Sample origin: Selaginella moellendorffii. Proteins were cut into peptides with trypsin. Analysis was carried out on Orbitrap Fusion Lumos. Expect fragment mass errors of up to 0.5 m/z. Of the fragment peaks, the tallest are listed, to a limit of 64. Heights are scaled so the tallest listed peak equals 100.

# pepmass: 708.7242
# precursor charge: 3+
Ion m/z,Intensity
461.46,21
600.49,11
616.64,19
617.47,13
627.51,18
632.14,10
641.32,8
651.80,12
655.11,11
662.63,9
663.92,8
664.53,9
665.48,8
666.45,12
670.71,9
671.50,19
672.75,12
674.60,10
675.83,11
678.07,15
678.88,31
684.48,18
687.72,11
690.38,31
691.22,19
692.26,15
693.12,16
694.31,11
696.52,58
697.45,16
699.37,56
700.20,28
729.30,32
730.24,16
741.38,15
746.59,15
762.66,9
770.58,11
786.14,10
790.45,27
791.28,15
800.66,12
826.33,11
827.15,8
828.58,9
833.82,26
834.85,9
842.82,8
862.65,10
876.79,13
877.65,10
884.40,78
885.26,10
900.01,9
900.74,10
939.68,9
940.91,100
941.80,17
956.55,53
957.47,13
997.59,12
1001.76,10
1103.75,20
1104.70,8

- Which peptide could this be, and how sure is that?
    MLITSADVLHSWAVPSLGVK (confidence 98%)

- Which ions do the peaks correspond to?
  600.49 (y6), 678.07 (b12 2+), 699.37 (y7), 700.20 (y7 isotope), 770.58 (y8), 884.40 (y17 2+), 940.91 (y18 2+), 956.55 (y9), 957.47 (y9 isotope)

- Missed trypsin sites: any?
  Count: 0.

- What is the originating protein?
  Cytochrome c oxidase subunit 2 (cox2, F2YIA0), residues 177 to 196.

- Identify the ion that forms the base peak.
  The annotation at m/z 940.91 is y18 2+, which stands for the last 18 residues (ITSADVLHSWAVPSLGVK), charge 2+.